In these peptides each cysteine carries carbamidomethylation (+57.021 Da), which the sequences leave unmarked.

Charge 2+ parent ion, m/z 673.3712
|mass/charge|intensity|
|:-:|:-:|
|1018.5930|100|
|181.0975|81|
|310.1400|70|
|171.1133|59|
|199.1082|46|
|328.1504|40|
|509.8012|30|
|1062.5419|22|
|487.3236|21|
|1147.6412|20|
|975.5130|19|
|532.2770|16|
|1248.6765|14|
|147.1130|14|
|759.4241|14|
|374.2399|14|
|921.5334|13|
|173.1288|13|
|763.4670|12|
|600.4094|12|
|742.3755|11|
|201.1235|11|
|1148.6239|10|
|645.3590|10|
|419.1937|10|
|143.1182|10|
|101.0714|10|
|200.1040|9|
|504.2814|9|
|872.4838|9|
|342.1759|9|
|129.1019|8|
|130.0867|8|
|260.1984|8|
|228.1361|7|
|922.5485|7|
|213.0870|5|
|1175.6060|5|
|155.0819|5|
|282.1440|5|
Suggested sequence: PTEPGTYIINIK - 0.99
Calculated monoisotopic mass: 1344.7289 Da; Precursor mass error: -0.8 ppm; Cleavages seen: 10 of 11; Protein: Filamin-C (FLNC, Q14315); Position in protein: 2102-2113; Species: Homo sapiens; Residues whose order the peaks leave open: G5-T6
Peak labels: y9 = 1018.59; b2-18 = 181.10; b3-18 = 310.14; a2 = 171.11; b2 = 199.11; b3 = 328.15; y9^2 = 509.80; y4 = 487.32; y10 = 1147.64; internal PGTYI = 532.28; y11 = 1248.68; y1 = 147.11; y3 = 374.24; y8 = 921.53; y6 = 763.47; y5 = 600.41; internal PGTYII = 645.36; internal PGTY = 419.19; internal YIIN = 504.28; y1-18 = 129.10; y1-17 = 130.09; y2 = 260.20; internal IN = 228.14; internal PG = 155.08

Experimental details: Sample: Homo sapiens. Recorded for this sample: material: cells; extract: HLA class I bound peptides (immunoprecipitation); fraction: SCX fraction 1. Fragment ions were generated by HCD.